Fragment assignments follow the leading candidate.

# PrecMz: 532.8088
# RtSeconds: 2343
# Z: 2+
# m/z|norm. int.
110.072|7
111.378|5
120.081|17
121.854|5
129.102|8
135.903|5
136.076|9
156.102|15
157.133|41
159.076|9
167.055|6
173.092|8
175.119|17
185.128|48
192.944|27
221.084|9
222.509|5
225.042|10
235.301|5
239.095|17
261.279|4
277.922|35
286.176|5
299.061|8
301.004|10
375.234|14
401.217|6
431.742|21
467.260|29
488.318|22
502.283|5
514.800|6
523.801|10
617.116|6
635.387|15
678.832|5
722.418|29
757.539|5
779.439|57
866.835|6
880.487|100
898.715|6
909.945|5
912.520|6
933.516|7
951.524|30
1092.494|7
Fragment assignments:
  175.119 y1+
  375.234 y2+
  488.318 y3+
  635.387 y4+
  722.418 y5+
  779.439 y6+
  880.487 y7+
  951.524 y8+
  185.128 b2+
  286.176 b3+
  431.742 y7-H2O++
  933.516 y8-H2O+
  467.260 y8-H2O++
  157.133 a2+
  523.801 parent-H2O++
  159.076 int. TG
  173.092 int. AT
  120.081 imm(F)
Candidate peptides:
1. LATGSFLK(lac)R: very likely
Monoisotopic mass: 1063.6026 Da
Explained intensity: 66%
Backbone bonds with an ion: 8 of 8
Measured neutral mass: 1063.603 Da
Order not fixed by the main ion series: none

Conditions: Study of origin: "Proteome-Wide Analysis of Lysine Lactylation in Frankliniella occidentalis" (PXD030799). Species sampled: Frankliniella sp. BIOUG14947-G11. The sample: material: whole insect; extract: anti-lactyllysine immunoaffinity enrichment. Digestion was done with trypsin. Instrument: Q Exactive HF (fragmentation by HCD).